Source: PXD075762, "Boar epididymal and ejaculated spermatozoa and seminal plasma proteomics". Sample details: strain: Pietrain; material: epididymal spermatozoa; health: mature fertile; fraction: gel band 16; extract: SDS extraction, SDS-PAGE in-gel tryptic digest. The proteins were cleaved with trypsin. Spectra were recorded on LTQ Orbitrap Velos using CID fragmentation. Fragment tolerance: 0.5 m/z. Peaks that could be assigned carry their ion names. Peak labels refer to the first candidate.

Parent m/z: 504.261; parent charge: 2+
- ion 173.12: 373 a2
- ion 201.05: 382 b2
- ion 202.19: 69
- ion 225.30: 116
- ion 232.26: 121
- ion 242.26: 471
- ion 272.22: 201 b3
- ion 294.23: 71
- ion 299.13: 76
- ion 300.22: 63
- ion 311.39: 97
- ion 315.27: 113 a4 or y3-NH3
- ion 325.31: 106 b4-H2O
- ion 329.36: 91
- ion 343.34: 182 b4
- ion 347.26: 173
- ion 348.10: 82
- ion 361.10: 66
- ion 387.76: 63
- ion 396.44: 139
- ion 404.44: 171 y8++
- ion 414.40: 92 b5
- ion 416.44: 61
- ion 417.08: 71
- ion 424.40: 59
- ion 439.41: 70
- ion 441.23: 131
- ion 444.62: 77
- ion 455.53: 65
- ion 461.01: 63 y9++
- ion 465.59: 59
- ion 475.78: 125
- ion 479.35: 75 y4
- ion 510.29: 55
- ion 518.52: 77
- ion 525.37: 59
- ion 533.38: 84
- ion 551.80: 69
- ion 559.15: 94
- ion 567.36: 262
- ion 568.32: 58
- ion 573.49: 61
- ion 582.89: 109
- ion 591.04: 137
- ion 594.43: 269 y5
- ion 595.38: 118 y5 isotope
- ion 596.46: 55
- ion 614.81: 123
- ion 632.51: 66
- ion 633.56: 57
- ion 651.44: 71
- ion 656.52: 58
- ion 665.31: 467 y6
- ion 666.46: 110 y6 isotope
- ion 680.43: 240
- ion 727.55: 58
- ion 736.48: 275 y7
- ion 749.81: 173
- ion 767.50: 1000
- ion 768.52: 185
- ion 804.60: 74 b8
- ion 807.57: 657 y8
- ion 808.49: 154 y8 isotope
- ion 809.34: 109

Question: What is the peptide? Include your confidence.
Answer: SLAAADFQGK - 99%